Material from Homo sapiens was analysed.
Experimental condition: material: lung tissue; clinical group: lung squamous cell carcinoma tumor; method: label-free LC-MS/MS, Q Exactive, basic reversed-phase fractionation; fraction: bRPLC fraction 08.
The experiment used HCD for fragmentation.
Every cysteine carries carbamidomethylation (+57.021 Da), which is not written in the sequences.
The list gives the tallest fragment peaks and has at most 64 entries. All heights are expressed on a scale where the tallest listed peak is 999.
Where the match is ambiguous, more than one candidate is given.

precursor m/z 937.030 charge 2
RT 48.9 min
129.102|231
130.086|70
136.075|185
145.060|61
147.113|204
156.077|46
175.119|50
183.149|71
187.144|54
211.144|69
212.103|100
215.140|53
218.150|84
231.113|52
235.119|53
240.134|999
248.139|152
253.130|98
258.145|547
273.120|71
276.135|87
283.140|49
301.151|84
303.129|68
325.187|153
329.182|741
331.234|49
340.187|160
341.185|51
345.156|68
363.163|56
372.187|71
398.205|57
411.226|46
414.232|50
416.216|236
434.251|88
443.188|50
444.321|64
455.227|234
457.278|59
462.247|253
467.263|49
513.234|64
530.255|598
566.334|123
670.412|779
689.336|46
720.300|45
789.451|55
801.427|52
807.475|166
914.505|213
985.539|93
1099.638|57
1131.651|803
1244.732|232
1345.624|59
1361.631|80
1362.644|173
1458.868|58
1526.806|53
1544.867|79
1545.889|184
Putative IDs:
1. [Carbamyl]-TIASGGVLPNIHPELLAK (confidence 99%)
Mods: carbamylation on the N-terminus | Elemental formula: C84H141N23O25 | Theoretical neutral mass: 1872.0469 Da | Explained intensity: 74% | Bonds covered: 13 of 17 | Protein: Core histone macro-H2A.1 (MACROH2A1, O75367) | Stretches of unproven order: P9-I11, P13-E14
Identified fragments: 240.13 b2-H2O, 1131.65 y10, 670.41 y6, 329.18 b3, 530.26 b6, 258.15 b2, 462.25 int. PNIH, 416.22 b4, 455.23 b5-H2O, 1244.73 y11, 129.10 y1-H2O, 147.11 y1, 807.48 y7, 340.19 int. PEL, 325.19 int. LPN, 566.33 y10++, 212.10 int. PN, 301.15 int. SGGV, 218.15 y2, 1544.87 y15, 183.15 int. LP-CO, 273.12 int. ASGG, 130.09 y1-NH3, 211.14 int. LP, 444.32 y4, 145.06 b1, 398.21 b4-H2O, 789.45 y7-H2O, 235.12 int. HP, 331.23 y3